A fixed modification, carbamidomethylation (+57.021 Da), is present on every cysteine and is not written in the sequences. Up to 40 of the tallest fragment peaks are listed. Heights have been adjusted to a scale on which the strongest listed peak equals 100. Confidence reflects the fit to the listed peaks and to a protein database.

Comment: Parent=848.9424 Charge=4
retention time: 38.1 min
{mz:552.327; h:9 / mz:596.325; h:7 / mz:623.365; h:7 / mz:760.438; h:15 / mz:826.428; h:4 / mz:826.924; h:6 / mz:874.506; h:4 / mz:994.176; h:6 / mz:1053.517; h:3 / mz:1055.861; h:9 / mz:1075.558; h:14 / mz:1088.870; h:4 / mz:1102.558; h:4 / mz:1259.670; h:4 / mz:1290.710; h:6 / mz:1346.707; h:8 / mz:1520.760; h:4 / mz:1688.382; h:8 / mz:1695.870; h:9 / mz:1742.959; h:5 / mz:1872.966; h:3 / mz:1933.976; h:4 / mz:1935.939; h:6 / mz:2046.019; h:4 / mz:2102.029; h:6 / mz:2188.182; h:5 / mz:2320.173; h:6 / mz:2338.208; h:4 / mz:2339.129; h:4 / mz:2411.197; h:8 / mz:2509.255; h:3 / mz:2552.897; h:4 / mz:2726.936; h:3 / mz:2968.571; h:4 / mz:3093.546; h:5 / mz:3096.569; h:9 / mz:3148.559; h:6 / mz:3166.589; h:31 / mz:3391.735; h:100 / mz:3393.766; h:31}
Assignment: KVADALTNAVAHVDDMPN(-nh3)ALSALSDLHAH(ox)KLR (prob. 0.20) or KVADALTNAVAHVDDMPN(-nh3)ALSALSDLH(ox)AHKLR (prob. 0.10)
The fragments leave the site open.
Neutral mass: 3391.740 Da
Peak annotations (top candidate): 552.327 is y4-NH3 | 596.325 is b12 2+ | 623.365 is y5-NH3 | 1055.861 is y30 3+ | 1075.558 is y9-NH3 | 1088.870 is y31 3+ | 1259.670 is y11-NH3 | 1290.710 is b13 | 1346.707 is y12-NH3 | 1520.760 is b15 | 1872.966 is y17 | 2339.129 is y21 | 2509.255 is y23 | 3148.559 is y30-NH3

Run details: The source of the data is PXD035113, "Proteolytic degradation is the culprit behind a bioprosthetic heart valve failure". The sample is from Homo sapiens. The protease here was trypsin. Instrument used: maXis.